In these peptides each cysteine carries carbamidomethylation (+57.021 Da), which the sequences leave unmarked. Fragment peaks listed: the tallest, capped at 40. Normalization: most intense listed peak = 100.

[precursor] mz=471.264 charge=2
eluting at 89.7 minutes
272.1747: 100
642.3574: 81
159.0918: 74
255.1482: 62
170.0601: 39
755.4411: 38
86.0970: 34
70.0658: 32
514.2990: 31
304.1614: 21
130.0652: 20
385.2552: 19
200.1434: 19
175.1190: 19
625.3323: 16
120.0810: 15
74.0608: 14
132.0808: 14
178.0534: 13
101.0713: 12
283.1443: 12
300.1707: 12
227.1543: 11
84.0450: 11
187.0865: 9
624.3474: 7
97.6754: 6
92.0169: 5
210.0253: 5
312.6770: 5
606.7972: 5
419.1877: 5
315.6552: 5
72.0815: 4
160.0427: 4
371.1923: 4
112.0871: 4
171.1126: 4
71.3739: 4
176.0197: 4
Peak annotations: y1 at 175.12, y2 at 272.17, y3 at 385.26, y4 at 514.30, y5 at 642.36, y6 at 755.44, b2 at 300.17, y2-NH3 at 255.15, y5-H2O at 624.35, y5-NH3 at 625.33, y5-H2O++ at 312.68, internal LQE at 371.19, imm. P at 70.07, imm. E-H2O at 84.05, imm. L/I at 86.10, imm. Q at 101.07, imm. R-NH3 at 112.09, imm. W at 159.09
Best hit: WLQELPR (prob. 99%)
Mods: none | Formula: C44H68N12O11 | Calculated monoisotopic mass: 940.5131 Da | Backbone bonds with an ion: 6 of 6 | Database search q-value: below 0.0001 | Protein match: Uncharacterized protein (LtaPh_2009600, A0A640KKF8) | Position in protein: 111-117 | Organism: Leishmania tarentolae | Precursor neutral mass: 940.513 Da | Order taken from the database: none

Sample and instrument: Species in the dataset: Leishmania tarentolae and Trypanosoma cruzi cruzi. Digested with trypsin. Mass spectrometer Q Exactive, fragmentation HCD.